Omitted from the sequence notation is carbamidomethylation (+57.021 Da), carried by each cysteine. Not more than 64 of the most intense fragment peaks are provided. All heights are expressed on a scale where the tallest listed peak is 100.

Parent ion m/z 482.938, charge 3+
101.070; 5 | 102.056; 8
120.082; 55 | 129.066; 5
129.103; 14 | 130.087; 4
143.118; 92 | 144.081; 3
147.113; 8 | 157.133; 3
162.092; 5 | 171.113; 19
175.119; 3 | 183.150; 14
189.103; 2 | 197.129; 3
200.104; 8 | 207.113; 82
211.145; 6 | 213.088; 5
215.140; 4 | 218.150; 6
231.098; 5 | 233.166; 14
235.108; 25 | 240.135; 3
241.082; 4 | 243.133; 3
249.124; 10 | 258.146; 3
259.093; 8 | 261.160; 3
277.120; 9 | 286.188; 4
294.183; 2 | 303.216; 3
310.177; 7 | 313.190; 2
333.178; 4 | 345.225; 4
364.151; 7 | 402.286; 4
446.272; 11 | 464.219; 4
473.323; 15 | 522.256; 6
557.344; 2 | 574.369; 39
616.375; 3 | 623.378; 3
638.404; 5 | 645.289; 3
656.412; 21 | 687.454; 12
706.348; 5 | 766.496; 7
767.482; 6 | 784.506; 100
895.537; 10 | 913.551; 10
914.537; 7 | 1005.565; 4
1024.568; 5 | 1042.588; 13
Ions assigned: y(1) +K at 147.113, y(2) +R at 303.216, y(3) +V at 402.286, y(4) +A at 473.323, y(5) +T at 574.369, y(6) +L at 687.454, y(7) +P at 784.506, y(8) +E at 913.551, y(9) +E at 1042.588, b(2) +GL at 171.113, b(3) +S at 258.146, y(1)-H2O at 129.103, y(1)-NH3 at 130.087, y(2)-NH3 at 286.188, y(5)-NH3 at 557.344, y(7)-H2O at 766.496, y(7)-NH3 at 767.482, y(8)-H2O at 895.537, b(3)-H2O at 240.135, b(6)-H2O at 645.289, a(2) at 143.118, internal-PL-CO at 183.150, internal-LT-H2O at 197.129, internal-SF-CO at 207.113, internal-PL at 211.145, internal-LT at 215.140, internal-EE-CO at 231.098, internal-SF at 235.108, internal-EE-H2O at 241.082, internal-FE-CO at 249.124, internal-EE at 259.093, internal-FE at 277.120, internal-SFE at 364.151, internal-PLTAVR at 638.404, imm. E at 102.056, imm. F at 120.082
Best candidate: GLSFEEPLTAVRK
Estimated probability: 0.99
PTMs: none; Formula: C65H107N17O20; Calculated mass: 1445.7878 Da; Explained intensity: 80%; Bond coverage: 11 of 12; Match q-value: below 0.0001; Measured neutral mass: 1445.792 Da; Residues the ladder does not order: G1-L2

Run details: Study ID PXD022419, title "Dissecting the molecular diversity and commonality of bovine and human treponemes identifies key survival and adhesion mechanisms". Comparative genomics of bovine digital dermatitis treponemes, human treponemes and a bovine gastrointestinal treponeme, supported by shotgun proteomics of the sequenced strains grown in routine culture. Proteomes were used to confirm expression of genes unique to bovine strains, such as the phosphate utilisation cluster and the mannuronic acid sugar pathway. For digestion, trypsin was used. The instrument was Q Exactive.